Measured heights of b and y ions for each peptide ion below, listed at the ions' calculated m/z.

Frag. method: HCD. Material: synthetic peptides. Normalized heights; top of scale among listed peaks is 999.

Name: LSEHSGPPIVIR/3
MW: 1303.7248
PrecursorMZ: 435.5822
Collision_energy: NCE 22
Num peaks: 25
175.119 40 y1
194.139 30 y3 2+
201.123 60 b2
288.203 150 y2
299.208 100 y5 2+
306.143 60 b6 2+
347.734 230 y6 2+
354.669 490 b7 2+
387.271 859 y3
403.196 460 b8 2+
459.738 80 b9 2+
467.225 20 b4
488.290 100 y9 2+
500.355 360 y4
509.272 20 b10 2+
552.812 170 y10 2+
596.328 899 y11 2+
597.408 999 y5
611.278 519 b6
694.461 40 y6
708.331 110 b7
751.482 30 y7
805.384 20 b8
838.515 50 y8
918.468 60 b9

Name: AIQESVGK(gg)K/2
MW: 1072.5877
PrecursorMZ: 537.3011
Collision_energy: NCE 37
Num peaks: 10
147.113 210 y1
185.128 300 b2
313.187 110 b3
389.251 390 y2
446.272 999 y3
545.341 280 y4
632.373 749 y5
685.352 50 b7
761.415 519 y6
889.474 380 y7

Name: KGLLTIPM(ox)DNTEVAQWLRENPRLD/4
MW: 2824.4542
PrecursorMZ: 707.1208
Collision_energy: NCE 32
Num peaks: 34
134.045 20 y1
186.124 20 b2
247.129 10 y2
299.208 80 b3
362.242 50 b7 2+
412.292 190 b4
450.238 30 y7 2+
500.283 50 y4
506.780 60 y8 2+
513.340 260 b5
550.294 10 b10 2+
576.301 20 y14 3+
599.820 80 y9 2+
600.818 100 b11 2+
614.326 40 y5
626.424 999 b6
663.849 140 y10 2+
699.368 450 y11 2+
701.669 20 y17 3+
723.476 10 b7
734.020 509 y18 3+
743.368 20 y6
748.902 579 y12 2+
750.392 50 b14 2+
813.423 490 y13 2+
814.422 160 b15 2+
863.947 340 y14 2+
870.512 40 b8
920.969 140 y15 2+
978.482 190 y16 2+
985.539 40 b9
1052.000 50 y17 2+
1099.582 20 b10
1100.526 40 y18 2+

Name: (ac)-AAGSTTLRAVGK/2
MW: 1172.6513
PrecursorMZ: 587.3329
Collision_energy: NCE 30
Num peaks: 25
147.113 180 y1
185.092 500 b2
204.134 679 y2
242.114 509 b3
303.203 110 y3
329.146 150 b4
372.740 30 y7 2+
374.240 90 y4
400.717 80 b8 2+
423.264 160 y8 2+
436.235 20 b9 2+
466.780 250 y9 2+
495.291 579 y10 2+
530.341 170 y5
530.809 999 y11 2+
643.425 190 y6
744.473 330 y7
800.426 70 b8
845.520 410 y8
871.463 140 b9
932.552 260 y9
970.532 300 b10
989.574 360 y10
1027.553 120 b11
1060.611 100 y11

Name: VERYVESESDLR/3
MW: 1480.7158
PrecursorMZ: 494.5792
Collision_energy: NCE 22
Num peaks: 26
175.119 60 y1
229.118 110 b2
245.635 60 y4 2+
274.645 20 b4 2+
288.203 480 y2
324.179 170 b5 2+
353.672 240 y6 2+
385.219 20 b3
388.701 480 b6 2+
403.230 160 y3
432.217 200 b7 2+
467.727 20 y8 2+
490.262 999 y4
496.738 170 b8 2+
540.254 40 b9 2+
548.283 170 b4
597.767 70 b10 2+
619.305 380 y5
627.310 230 y10 2+
647.351 400 b5
691.831 320 y11 2+
706.337 839 y6
776.394 460 b6
835.379 230 y7
863.426 160 b7
992.468 40 b8

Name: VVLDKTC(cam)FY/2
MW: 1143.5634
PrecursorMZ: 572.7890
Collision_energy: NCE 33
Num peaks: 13
182.081 200 y1
199.144 679 b2
312.228 20 b3
329.150 100 y2
427.255 20 b4
489.180 100 y3
656.398 20 b6
718.323 200 y5
816.428 60 b7
833.350 370 y6
946.434 999 y7
963.497 20 b8
1045.502 140 y8

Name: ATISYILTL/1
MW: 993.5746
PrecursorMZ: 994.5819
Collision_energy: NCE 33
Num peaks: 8
173.092 606 b2
233.150 535 y2
286.176 535 b3
346.234 143 y3
373.208 999 b4
536.271 963 b5
649.356 428 b6
762.440 71 b7

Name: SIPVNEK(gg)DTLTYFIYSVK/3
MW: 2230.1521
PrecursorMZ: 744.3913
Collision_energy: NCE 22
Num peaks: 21
147.113 20 y1
201.123 200 b2
333.213 40 y3
460.250 20 y7 2+
496.277 50 y4
510.774 40 y8 2+
567.316 20 y9 2+
609.361 50 y5
656.841 10 b11 2+
738.372 30 b12 2+
756.429 170 y6
796.422 10 y12 2+
860.943 10 y13 2+
917.965 70 y14 2+
919.492 150 y7
967.499 30 y15 2+
993.496 10 b16 2+
1016.025 999 y16 2+
1020.540 190 y8
1133.624 20 y9
1349.699 10 y11

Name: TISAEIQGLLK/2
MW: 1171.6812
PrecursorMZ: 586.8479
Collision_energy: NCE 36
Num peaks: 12
147.113 259 y1
215.139 518 b2
260.197 222 y2
302.171 74 b3
373.208 111 b4
373.281 111 y3
430.302 444 y4
558.361 222 y5
671.445 222 y6
800.488 185 y7
871.525 185 y8
958.557 999 y9

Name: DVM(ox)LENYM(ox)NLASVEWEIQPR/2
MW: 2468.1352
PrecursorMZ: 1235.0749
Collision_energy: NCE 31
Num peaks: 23
175.119 120 y1
215.103 70 b2
272.172 999 y2
362.138 779 b3
400.230 719 y3
475.222 190 b4
513.314 340 y4
604.265 170 b5
642.357 380 y5
718.308 70 b6
828.436 440 y6
881.371 200 b7
957.479 739 y7
1028.406 30 b8
1056.547 260 y8
1142.449 20 b9
1143.579 629 y9
1214.616 599 y10
1255.533 90 b10
1326.570 50 b11
1327.700 130 y11
1441.743 160 y12
1588.779 90 y13

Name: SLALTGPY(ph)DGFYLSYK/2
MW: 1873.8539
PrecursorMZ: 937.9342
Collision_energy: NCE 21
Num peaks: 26
147.113 30 y1
201.123 60 b2
272.160 360 b3
310.176 70 y2
385.245 260 b4
397.208 190 y3
486.292 500 b5
510.292 90 y4
543.314 150 b6
666.781 100 y10 2+
673.356 80 y5
695.292 180 y11 2+
745.816 490 y12 2+
802.358 569 y13 2+
837.876 440 y14 2+
877.445 60 y7
992.472 30 y8
998.423 30 b9
1202.513 30 b11
1332.555 420 y10
1365.576 30 b12
1389.576 999 y11
1478.660 50 b13
1490.624 400 y12
1565.692 20 b14
1603.708 30 y13

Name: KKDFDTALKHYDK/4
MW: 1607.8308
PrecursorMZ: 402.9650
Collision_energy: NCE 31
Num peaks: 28
129.102 999 b2 2+
147.113 300 y1
257.197 30 b2
260.150 20 b4 2+
262.140 190 y2
281.635 280 y4 2+
292.164 30 y7 3+
317.663 40 b5 2+
325.847 100 y8 3+
345.682 160 y5 2+
364.189 20 y9 3+
372.224 30 b3
402.224 230 y6 2+
425.203 330 y3
437.743 390 y7 2+
488.267 280 y8 2+
494.253 70 y12 3+
519.293 40 b4
545.780 80 y9 2+
562.262 460 y4
619.314 20 y10 2+
634.320 60 b5
676.828 70 y11 2+
690.357 220 y5
803.441 100 y6
806.404 30 b7
874.478 30 y7
919.488 20 b8